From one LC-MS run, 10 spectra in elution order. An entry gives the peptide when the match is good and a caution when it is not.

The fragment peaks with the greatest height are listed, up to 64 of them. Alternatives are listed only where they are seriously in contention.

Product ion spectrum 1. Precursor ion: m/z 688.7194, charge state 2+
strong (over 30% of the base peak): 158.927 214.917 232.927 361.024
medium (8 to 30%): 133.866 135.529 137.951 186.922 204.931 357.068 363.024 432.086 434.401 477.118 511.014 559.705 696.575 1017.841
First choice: unknown

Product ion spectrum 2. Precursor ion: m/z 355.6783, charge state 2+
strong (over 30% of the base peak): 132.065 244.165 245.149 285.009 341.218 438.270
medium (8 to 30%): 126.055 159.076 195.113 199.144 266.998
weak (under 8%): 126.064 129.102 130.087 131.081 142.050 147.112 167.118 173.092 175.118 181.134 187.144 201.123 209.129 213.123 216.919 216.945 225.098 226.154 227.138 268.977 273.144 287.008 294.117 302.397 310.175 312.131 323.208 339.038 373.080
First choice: none found

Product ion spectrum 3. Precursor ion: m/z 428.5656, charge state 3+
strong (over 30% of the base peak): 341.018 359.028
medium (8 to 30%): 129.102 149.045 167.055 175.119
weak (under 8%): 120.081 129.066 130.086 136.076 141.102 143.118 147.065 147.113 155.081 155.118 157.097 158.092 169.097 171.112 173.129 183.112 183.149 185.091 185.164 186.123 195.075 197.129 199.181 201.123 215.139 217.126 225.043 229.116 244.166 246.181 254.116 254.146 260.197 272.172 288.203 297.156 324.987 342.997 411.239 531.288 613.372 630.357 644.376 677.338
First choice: no reliable match

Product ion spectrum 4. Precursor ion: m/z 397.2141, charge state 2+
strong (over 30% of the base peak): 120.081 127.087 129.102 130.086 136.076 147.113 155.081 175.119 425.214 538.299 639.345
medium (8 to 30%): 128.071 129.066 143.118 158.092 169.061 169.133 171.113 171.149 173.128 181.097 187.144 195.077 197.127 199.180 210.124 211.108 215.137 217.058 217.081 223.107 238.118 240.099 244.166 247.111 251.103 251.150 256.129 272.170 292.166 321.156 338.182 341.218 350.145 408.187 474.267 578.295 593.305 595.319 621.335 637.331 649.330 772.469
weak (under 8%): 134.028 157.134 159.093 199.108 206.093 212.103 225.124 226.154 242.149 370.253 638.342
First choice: GPTLSYR 85%
Chemical formula: C35H56N10O11 | Intensity explained: 54% | Cleavages seen: 5 of 6
Annotation: 127.087 a2, 136.076 Y immonium, 155.081 b2, 158.092 y1-NH3, 171.113 internal PT-CO, 175.119 y1, 181.097 internal PT-H2O, 187.144 internal TL-CO, 197.127 internal TL-H2O, 199.108 internal PT, 215.137 internal TL, 223.107 internal SY-CO, 238.118 b3-H2O, 251.103 internal SY, 256.129 b3, 321.156 y2-NH3, 338.182 y2, 408.187 y3-NH3, 425.214 y3, 538.299 y4, 621.335 y5-H2O, 639.345 y5

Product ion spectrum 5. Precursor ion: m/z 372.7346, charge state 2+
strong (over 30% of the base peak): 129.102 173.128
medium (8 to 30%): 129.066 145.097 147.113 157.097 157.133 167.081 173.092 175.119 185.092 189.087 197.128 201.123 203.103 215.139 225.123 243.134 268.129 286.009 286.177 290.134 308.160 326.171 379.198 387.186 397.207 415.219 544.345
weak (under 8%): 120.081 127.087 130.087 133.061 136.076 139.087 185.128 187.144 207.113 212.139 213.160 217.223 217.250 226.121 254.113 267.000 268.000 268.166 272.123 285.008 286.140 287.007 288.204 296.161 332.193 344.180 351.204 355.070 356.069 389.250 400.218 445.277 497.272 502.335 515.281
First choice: SLVLGQK 60%
Annotation: 129.102 y1-H2O, 130.087 y1-NH3, 147.113 y1, 173.128 a2, 201.123 b2, 332.193 y3, 445.277 y4, 544.345 y5

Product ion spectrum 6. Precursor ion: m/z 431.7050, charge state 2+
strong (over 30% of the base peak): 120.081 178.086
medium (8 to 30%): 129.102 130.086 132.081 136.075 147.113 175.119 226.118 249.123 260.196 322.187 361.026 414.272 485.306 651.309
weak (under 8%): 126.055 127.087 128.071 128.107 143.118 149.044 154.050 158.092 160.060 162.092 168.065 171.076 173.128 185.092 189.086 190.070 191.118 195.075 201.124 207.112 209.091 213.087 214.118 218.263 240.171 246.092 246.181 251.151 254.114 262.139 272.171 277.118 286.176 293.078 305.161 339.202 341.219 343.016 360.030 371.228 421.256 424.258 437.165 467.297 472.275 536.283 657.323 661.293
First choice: NPDDVFR 90%
Chemical formula: C37H55N11O13 | Intensity explained: 30% | Cleavages seen: 5 of 6
Annotation: 120.081 F immonium, 158.092 y1-NH3, 175.119 y1, 195.075 b2-NH3, 305.161 y2-NH3, 322.187 y2, 421.256 y3, 536.283 y4, 651.309 y5

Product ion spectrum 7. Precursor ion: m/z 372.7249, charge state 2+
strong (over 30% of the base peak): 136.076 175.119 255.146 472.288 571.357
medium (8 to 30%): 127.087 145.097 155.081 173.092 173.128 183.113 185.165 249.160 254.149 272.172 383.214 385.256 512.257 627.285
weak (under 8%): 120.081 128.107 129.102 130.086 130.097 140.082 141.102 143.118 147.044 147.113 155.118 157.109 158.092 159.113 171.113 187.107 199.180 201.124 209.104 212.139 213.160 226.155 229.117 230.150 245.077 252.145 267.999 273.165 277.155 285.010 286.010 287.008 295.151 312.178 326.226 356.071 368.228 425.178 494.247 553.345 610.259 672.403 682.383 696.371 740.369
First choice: unassigned

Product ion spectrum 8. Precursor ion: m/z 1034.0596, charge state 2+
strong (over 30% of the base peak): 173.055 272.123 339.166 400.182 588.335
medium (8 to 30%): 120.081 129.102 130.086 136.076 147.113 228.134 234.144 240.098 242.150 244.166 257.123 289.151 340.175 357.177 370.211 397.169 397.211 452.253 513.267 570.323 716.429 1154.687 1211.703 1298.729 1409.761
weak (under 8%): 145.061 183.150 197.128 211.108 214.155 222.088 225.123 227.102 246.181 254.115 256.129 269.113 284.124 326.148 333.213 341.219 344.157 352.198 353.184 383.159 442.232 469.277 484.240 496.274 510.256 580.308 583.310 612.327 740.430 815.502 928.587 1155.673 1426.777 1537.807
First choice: not identified

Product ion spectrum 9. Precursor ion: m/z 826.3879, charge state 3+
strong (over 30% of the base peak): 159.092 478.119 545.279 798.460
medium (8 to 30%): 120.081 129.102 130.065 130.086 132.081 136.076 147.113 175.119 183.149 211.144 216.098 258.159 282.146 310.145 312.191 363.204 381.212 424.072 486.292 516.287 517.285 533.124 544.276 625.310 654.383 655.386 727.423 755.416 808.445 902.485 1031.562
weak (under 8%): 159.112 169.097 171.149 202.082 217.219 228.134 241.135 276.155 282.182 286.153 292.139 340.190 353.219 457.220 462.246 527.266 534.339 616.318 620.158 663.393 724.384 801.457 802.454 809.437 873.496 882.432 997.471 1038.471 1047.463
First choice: unassigned

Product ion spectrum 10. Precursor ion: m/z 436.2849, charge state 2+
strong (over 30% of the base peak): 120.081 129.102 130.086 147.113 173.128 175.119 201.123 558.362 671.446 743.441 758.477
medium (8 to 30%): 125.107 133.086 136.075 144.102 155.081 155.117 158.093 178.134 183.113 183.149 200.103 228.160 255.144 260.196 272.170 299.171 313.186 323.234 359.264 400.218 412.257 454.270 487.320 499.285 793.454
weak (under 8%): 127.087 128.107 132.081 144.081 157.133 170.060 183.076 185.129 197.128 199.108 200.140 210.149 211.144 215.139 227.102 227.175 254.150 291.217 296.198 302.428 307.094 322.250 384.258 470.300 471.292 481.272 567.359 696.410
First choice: LSLAQVLK 99%
Chemical formula: C40H74N10O11 | Intensity explained: 47% | Cleavages seen: 7 of 7
Annotation: 129.102 y1-H2O, 130.086 y1-NH3, 147.113 y1, 173.128 a2, 183.113 b2-H2O, 201.123 b2, 260.196 y2, 296.198 b3-H2O, 299.171 internal AQV, 313.186 internal LAQ, 359.264 y3, 400.218 internal SLAQ, 412.257 internal LAQV, 470.300 y4-NH3, 487.320 y4, 558.362 y5, 671.446 y6, 758.477 y7

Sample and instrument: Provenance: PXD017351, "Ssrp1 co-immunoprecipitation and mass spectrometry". Sample from Mus musculus. The study asks how the histone H2A/H2B chaperone FACT silences endogenous retroviruses in mouse embryonic stem cells. To find Ssrp1 interaction partners, HA-tagged Ssrp1 was immunoprecipitated from mouse embryonic stem cells and compared with cells expressing the HA tag alone. Recorded for this sample: strain: E14 embryonic stem cells; material: cells; treatment: bait: 3HA-Ssrp1; extract: anti-HA immunoprecipitation. Digest: trypsin. These are HCD spectra acquired on Q Exactive.